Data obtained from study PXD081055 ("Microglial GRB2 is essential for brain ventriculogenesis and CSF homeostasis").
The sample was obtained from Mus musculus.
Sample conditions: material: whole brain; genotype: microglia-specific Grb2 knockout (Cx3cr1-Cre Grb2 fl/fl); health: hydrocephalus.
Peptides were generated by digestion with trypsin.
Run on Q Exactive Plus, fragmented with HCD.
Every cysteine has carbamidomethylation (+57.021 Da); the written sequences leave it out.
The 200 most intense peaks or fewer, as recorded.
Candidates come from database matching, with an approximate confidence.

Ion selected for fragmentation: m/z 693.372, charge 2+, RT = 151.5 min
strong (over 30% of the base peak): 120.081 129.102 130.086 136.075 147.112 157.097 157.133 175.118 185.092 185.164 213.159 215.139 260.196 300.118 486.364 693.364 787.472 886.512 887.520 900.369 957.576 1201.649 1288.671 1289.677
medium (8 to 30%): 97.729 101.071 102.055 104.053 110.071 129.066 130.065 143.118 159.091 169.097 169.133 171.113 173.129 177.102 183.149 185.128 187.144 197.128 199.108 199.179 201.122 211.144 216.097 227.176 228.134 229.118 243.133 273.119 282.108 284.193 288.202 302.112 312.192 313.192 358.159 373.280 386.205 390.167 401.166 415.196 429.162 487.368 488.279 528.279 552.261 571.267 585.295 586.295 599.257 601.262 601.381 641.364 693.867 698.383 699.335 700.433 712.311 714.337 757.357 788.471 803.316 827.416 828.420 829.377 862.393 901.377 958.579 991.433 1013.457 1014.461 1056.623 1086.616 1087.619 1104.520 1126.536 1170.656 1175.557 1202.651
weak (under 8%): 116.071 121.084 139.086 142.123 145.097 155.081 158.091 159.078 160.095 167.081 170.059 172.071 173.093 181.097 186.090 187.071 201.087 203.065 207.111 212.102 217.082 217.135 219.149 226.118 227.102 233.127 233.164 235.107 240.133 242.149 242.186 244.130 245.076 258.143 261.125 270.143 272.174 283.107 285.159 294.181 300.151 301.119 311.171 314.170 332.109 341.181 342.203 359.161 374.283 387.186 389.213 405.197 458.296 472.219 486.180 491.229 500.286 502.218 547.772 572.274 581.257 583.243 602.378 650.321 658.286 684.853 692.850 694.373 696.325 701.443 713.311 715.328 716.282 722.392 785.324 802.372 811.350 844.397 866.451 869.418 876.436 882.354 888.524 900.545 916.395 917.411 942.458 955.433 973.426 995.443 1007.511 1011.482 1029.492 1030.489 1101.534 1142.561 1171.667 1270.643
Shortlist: {"PSDEGLWDILIK": "near certain, 99%"}
PTMs: none | Share of listed intensity explained: 42% | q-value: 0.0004 | Protein match: Protein sidekick-2 (Sdk2, Q6V4S5) | Neutral mass: 1384.729 Da | Order not shown by the fragments: none
Assignments: 147.112 = y1, 260.196 = y2, 373.280 = y3, 486.364 = y4, 601.381 = y5, 787.472 = y6, 900.545 = y7, 957.576 = y8, 1086.616 = y9, 1201.649 = y10, 1288.671 = y11, 185.092 = b2, 300.118 = b3, 429.162 = b4, 486.180 = b5, 599.257 = b6, 900.369 = b8, 1013.457 = b9, 1126.536 = b10, 129.102 = y1-H2O, 130.086 = y1-NH3, 242.186 = y2-H2O, 167.081 = b2-H2O, 282.108 = b3-H2O, 581.257 = b6-H2O, 882.354 = b8-H2O, 995.443 = b9-H2O, 157.097 = a2, 401.166 = a4, 571.267 = a6, 684.853 = parent-NH3++, 693.364 = parent++, 332.109 = int SDE, 342.203 = int DIL, 415.196 = int LWD, 472.219 = int GLWD, 528.279 = int LWDI, 102.055 = imm. E, 159.091 = imm. W, 160.095 = imm. W iso1, 301.119 = b3 iso1, 374.283 = y3 iso1, 487.368 = y4 iso1, 572.274 = a6 iso1, 693.867 = parent++ iso1, 694.373 = parent++ iso2, 788.471 = y6 iso1, 901.377 = b8 iso1, 958.579 = y8 iso1, 1014.461 = b9 iso1, 1087.619 = y9 iso1, 1202.651 = y10 iso1, 1289.677 = y11 iso1